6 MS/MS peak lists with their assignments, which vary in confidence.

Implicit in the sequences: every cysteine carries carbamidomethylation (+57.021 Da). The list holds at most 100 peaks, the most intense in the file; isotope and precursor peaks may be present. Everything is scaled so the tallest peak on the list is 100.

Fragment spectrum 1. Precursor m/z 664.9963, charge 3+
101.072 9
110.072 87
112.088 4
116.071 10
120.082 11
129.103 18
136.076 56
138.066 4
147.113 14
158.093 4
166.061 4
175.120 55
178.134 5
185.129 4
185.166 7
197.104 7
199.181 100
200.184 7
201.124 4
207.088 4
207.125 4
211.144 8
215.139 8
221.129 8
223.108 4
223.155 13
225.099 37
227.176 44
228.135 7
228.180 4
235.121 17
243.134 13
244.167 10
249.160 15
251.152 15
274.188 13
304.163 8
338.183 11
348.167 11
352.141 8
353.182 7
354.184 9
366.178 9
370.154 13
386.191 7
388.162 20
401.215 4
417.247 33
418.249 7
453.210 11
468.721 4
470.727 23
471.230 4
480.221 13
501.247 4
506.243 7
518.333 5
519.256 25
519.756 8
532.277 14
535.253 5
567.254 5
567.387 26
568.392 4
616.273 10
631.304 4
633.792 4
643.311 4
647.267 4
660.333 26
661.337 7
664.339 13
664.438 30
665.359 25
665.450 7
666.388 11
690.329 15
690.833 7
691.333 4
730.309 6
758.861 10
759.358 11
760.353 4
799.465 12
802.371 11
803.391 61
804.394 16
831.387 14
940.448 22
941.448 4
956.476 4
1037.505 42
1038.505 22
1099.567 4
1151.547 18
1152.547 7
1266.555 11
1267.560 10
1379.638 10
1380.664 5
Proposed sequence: ILYSHLDNPHE[Methyl]QDIER
Confidence: probable, 90%
Alternative assignments: n/a
PTMs: methylation on E11
Formula: C87H133N25O29
Residues whose order the peaks leave open: none
Assignments: a2 = 199.181; imm. H = 110.072; y6 = 803.391; imm. Y = 136.076; y1 = 175.120; b2 = 227.176; y8 = 1037.505; internal-SH = 225.099; y3 = 417.247; y5 = 660.333; y8^2 = 519.256; y7^2 = 470.727; y7 = 940.448; y8 iso1 = 1038.505; internal-YSH = 388.162; y9 = 1151.547; internal-PH = 235.121; y6 iso1 = 804.394; internal-HL = 251.152; y11^2 = 690.329; y4 = 532.277; internal-YSH-H2O = 370.154; internal-IE = 243.134; internal-HL-CO = 223.155; internal-HLDN = 480.221; y13^2 = 802.371; internal-SHLD = 453.210; internal-SHL = 338.183; y12^2 iso1 = 759.358; y12^2 = 758.861; internal-HLD = 366.178; imm. Q = 101.072; y8^2 iso1 = 519.756; y2 = 304.163; internal-IE-CO = 215.139; y3 iso1 = 418.249; y5 iso1 = 661.337; internal-SH-CO = 197.104; a2 iso1 = 200.184; y11^2 iso1 = 690.833; y9 iso1 = 1152.547; y13^3 = 535.253; internal-SH-H2O = 207.088; internal-LYSH = 501.247; b8 = 956.476; y7 iso1 = 941.448; internal-PH-CO = 207.125; y10^2 = 633.792; y1-NH3 = 158.093; imm. R-NH3 = 112.088; b2 iso1 = 228.180; y7^2 iso1 = 471.230; y11^2 iso2 = 691.333; y5-NH3 = 643.311

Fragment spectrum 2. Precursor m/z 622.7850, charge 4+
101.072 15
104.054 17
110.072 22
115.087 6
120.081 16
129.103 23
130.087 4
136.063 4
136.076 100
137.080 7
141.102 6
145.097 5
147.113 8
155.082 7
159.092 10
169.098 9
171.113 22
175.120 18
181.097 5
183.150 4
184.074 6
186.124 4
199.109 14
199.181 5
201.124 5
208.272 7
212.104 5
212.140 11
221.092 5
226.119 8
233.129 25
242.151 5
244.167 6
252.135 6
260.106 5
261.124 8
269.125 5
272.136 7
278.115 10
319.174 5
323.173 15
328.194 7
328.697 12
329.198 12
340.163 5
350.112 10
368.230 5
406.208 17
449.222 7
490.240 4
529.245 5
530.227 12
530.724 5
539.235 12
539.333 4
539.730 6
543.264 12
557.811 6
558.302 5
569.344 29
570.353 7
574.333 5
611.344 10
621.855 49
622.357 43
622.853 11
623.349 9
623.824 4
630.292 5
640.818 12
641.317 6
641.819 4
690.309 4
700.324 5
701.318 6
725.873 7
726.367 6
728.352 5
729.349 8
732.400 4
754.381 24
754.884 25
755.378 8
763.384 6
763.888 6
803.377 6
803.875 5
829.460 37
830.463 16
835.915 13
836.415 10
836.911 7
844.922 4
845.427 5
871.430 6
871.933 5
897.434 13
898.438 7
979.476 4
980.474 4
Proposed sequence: TPYGGATAYGGIGSRT[Phospho]PAWHSGSR selected as M+1
Confidence: favoured, 80%
Alternative assignments: TPYGGATAYGGIGS[Phospho]RTPAWHSGSR selected as M+1 - outside chance, 15%
Assignments (top candidate): imm. Y = 136.076; y15-H3PO4^2 iso1 = 754.884; y15-H3PO4^2 = 754.381; a2 = 171.113; imm. H = 110.072; y1 = 175.120; y4 = 406.208; b2 = 199.109; y8 = 897.434; y16-H3PO4^2 = 835.915; y12-H3PO4^2 = 640.818; y5 = 543.264; y16-H3PO4^2 iso1 = 836.415; imm. W = 159.092; internal-YGG = 278.115; internal-T[Phospho]PA = 350.112; y6 = 729.349; y8^2 = 449.222; imm. Y iso1 = 137.080; y8 iso1 = 898.438; y5^2 = 272.136; y14-H3PO4^2 = 725.873; y16-H3PO4^2 iso2 = 836.911; y9^2 = 539.730; b8-H2O = 701.318; y12-H3PO4^2 iso1 = 641.317; y17-H3PO4^2 = 871.430; y15^2 = 803.377; y17-H3PO4^2 iso1 = 871.933; b6-H2O = 529.245; b2-H2O = 181.097; y15^2 iso1 = 803.875; b7-H2O = 630.292; y3 = 319.174; y20^3 = 690.309; y12-H3PO4^2 iso2 = 641.819

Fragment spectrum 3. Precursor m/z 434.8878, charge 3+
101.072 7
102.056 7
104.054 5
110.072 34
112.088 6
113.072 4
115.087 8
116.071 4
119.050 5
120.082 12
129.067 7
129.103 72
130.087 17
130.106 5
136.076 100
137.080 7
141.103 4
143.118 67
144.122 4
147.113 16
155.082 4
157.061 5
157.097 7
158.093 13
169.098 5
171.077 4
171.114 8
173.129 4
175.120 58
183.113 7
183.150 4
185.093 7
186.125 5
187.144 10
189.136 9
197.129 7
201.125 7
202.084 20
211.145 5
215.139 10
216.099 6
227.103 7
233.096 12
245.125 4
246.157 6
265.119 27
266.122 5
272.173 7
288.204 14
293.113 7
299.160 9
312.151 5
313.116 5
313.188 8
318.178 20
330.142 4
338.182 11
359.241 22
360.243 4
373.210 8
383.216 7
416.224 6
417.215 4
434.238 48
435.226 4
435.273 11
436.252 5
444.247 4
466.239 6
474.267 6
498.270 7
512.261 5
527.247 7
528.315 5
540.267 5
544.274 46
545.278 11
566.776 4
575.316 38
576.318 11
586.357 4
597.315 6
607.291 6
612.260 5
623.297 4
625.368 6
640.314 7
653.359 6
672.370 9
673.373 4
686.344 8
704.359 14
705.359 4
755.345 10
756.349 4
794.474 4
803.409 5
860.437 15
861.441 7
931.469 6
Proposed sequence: GISNAGMKPEE[Methyl]R
Confidence: probable, 85%
Alternative assignments: anything else - outside chance, 15%
PTMs: methylation on E11
Formula: C53H91N17O19S
Residues whose order the peaks leave open: G1-I2, S3-N4, P9-E10
Assignments: a2 = 143.118; y1 = 175.120; y4 = 544.274; y2 = 318.178; y7 = 860.437; y1-NH3 = 158.093; y4 iso1 = 545.278; y5 = 672.370; b2 = 171.114; imm. E = 102.056; y4-NH3 = 527.247; y7 iso1 = 861.441; y8^2 = 466.239; y8 = 931.469; imm. R-NH3 = 112.088; imm. M = 104.054; y6 = 803.409; y10^2 = 566.776; a2 iso1 = 144.122; internal-SNAG = 330.142; y5 iso1 = 673.373

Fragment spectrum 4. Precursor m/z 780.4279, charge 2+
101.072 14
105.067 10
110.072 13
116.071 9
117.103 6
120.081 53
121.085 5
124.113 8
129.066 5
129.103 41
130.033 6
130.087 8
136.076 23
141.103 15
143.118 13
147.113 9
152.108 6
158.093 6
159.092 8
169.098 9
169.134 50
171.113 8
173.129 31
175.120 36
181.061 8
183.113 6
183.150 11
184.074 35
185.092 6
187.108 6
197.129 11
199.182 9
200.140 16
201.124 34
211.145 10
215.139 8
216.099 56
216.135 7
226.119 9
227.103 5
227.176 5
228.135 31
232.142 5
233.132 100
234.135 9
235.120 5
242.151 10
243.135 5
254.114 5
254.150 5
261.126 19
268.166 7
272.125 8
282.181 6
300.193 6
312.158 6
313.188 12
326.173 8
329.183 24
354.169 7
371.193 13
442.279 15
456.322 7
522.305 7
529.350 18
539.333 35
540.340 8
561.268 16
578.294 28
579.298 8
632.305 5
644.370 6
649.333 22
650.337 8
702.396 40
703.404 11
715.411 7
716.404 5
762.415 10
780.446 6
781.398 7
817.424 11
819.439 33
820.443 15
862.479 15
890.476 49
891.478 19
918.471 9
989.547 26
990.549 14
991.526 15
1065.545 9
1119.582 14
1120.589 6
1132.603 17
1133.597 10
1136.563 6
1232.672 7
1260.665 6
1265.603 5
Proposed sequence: SIVQE[Methyl]VAGLAPYE[Methyl]R
Confidence: probable, 90%
Alternative assignments: n/a
PTMs: methylation on E5 and methylation on E13
Formula: C70H114N18O22
Residues whose order the peaks leave open: S1-I2, P11-E13
Assignments: y8 = 890.476; y1 = 175.120; b2 = 201.124; y7 = 819.439; a2 = 173.129; internal-VAG = 228.135; y4 = 578.294; y9 = 989.547; imm. Y = 136.076; y5 = 649.333; y8 iso1 = 891.478; y10 = 1132.603; y4-NH3 = 561.268; y7 iso1 = 820.443; imm. Q = 101.072; y9 iso1 = 990.549; internal-VQE[Methyl] = 371.193; internal-AGLA = 313.188; y10 iso1 = 1133.597; y6 = 762.415; internal-AGL = 242.151; y5 iso1 = 650.337; y4 iso1 = 579.298; y11 = 1260.665; b3 = 300.193; y1-NH3 = 158.093; b3-H2O = 282.181; b2-H2O = 183.113; y5-NH3 = 632.305

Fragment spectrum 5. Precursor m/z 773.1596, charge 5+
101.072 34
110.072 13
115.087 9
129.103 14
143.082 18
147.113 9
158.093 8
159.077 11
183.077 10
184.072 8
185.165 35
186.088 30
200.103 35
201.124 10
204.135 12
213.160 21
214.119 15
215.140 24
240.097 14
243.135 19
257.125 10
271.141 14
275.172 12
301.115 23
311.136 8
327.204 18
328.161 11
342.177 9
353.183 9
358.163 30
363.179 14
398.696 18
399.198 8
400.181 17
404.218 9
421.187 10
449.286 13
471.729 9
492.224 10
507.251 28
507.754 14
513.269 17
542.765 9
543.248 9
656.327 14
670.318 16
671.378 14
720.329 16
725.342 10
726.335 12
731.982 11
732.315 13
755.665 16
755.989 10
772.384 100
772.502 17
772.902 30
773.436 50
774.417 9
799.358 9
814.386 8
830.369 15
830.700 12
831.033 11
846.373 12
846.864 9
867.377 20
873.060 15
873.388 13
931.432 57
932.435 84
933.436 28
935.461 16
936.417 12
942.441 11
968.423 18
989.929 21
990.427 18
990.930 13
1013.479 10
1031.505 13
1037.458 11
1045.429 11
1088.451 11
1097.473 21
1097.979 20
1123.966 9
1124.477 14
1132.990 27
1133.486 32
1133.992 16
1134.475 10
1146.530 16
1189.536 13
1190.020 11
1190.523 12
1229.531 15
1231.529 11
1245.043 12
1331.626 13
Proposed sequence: IEDLNASAQAAAAQQLASQSAEHDHAGHTHEHEEAGK selected as M+2
Confidence: probable, 90%
Alternative assignments: IEDLNASAQAAAAQQ[Deamidated]LASQSAEHDHAGHTHEHEEAGK selected as M+1 - outside chance, 5%
PTMs: none
Formula: C158H243N53O61
Residues whose order the peaks leave open: I1-E2, L4-A6, S7-A8, A11-Q15, S18-Q19, S20-E22, H23-D24, H25-A26, G27-H28, H32-E33
Assignments (top candidate): imm. Q = 101.072; y21^2 iso1 = 1133.486; b3 = 358.163; y21^2 = 1132.990; a2 = 215.140; y20^2 = 1097.473; y18^2 = 989.929; y20^2 iso1 = 1097.979; b2 = 243.135; y18^2 iso1 = 990.427; y7^2 = 400.181; y13^2 = 720.329; y21^2 iso2 = 1133.992; y6 = 670.318; y21^3 = 755.665; internal-AAA = 214.119; y1-H2O = 129.103; y21-NH3^2 = 1124.477; b6 = 656.327; internal-AQA = 271.141; imm. H = 110.072; y22^2 = 1189.536; y18^2 iso2 = 990.930; y20^3 iso1 = 732.315; y2 = 204.135; y3 = 275.172; b7-NH3 = 726.335; y8 = 936.417; y15^2 = 846.373; y23-NH3^2 = 1245.043; internal-AQQ = 328.161; b9 = 942.441; y9 = 1037.458; y19-NH3^2 = 1045.429; y11 = 1231.529; y20-H2O^2 = 1088.451; y20^3 = 731.982; b7-H2O = 725.342; b10 = 1013.479; y4 = 404.218; y1 = 147.113; y21-H2O^2 = 1123.966; y7 = 799.358; internal-AQAA = 342.177; b8 = 814.386; internal-AAQQ = 399.198

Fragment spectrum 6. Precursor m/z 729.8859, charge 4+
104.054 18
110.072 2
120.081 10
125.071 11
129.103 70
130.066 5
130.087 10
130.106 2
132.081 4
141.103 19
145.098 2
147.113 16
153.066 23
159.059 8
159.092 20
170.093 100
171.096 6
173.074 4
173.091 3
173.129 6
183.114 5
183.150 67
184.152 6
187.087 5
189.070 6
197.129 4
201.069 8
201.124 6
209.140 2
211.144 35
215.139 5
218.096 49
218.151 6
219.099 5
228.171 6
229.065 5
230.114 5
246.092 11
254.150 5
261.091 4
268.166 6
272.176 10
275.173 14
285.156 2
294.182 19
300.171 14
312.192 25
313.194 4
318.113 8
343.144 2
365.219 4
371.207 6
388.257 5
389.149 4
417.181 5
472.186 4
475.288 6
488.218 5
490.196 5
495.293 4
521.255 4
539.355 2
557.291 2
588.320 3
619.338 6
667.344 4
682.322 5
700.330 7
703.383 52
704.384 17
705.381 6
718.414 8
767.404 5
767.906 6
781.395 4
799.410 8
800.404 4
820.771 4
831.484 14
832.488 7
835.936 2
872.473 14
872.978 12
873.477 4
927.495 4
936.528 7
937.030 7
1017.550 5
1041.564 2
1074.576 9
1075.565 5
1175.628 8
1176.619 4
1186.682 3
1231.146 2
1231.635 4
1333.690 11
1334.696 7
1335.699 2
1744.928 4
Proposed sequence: NMPLTAGMEVKPITVSATGWKPMSIGAK selected as M+1
Confidence: secure, 99%
Alternative assignments: n/a
PTMs: none
Formula: C129H215N33O37S3
Residues whose order the peaks leave open: N1-M2, T5-V10, P12-I13, T14-V15, S16-A17, P22-M23
Assignments: y1-H2O = 129.103; y7 = 703.383; a2 = 218.096; internal-PLT = 312.192; imm. W = 159.092; internal-PLT-H2O = 294.182; imm. M = 104.054; y7 iso1 = 704.384; y1 = 147.113; y8 = 831.484; y3 = 275.173; y17^2 = 872.473; y17^2 iso1 = 872.978; y13 = 1333.690; b2 = 246.092; y1-NH3 = 130.087; y10 = 1074.576; y11 = 1175.628; internal-GME = 318.113; y13 iso1 = 1334.696; y8 iso1 = 832.488; y18^2 = 936.528; y18^2 iso1 = 937.030; y7 iso2 = 705.381; y2 = 218.151; y5 = 475.288; y2-NH3 = 201.124; y15^2 iso1 = 767.906; y15^2 = 767.404; y9 = 1017.550; internal-GMEV = 417.181; a2 iso1 = 219.099; b2-NH3 = 229.065; y4 = 388.257; internal-TAG = 230.114; internal-AGME = 389.149; y24^3 = 820.771; y17^2 iso2 = 873.477; internal-PLT iso1 = 313.194; y13^2 = 667.344; y11^2 = 588.320; y20-H2O^2 = 1041.564; y13 iso2 = 1335.699; b3 = 343.144; y1-H2O iso1 = 130.106

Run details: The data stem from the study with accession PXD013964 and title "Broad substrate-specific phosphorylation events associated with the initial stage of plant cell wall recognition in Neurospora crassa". Sample organism: Neurospora crassa. Protease used: trypsin. The mass spectrometer used for acquisition was Q Exactive.